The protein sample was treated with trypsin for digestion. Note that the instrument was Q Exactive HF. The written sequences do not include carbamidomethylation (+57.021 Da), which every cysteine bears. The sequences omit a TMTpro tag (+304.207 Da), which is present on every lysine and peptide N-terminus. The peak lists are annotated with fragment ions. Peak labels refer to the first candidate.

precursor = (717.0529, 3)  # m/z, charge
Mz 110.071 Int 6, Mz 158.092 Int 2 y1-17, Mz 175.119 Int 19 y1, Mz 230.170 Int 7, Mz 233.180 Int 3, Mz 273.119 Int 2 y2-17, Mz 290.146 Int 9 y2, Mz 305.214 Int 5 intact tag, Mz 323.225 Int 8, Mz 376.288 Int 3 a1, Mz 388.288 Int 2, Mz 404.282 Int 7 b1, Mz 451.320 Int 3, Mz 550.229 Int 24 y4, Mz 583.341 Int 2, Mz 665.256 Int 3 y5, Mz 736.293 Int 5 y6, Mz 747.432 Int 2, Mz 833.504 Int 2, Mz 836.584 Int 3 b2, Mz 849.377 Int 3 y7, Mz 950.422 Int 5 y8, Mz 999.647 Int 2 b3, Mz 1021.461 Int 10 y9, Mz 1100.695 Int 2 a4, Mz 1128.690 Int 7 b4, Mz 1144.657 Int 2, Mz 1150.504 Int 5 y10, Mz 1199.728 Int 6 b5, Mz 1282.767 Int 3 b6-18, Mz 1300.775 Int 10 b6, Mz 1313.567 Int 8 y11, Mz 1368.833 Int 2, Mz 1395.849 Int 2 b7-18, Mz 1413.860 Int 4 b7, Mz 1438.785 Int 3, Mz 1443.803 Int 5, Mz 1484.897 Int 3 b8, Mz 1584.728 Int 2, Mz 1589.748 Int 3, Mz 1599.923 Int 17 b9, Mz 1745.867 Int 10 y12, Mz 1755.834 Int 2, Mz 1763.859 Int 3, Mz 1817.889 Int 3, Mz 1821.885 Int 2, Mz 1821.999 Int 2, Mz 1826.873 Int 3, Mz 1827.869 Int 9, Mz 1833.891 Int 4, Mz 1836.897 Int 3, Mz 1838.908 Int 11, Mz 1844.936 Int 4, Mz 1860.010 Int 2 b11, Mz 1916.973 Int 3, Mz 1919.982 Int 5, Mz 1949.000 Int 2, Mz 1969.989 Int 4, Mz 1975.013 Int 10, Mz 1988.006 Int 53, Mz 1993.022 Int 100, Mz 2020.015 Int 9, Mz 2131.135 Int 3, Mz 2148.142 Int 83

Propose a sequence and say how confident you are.
VKYEATIADMEDR
Conf.: very high

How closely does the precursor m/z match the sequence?
Theoretical m/z 717.0533; mass error -0.6 ppm.

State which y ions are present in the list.
y1, y2, y4, y5, y6, y7, y8, y9, y10, y11 and y12.

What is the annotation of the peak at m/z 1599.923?
Peak m/z 1599.923 -> b9: the first 9 residues (VKYEATIAD), charge 1+.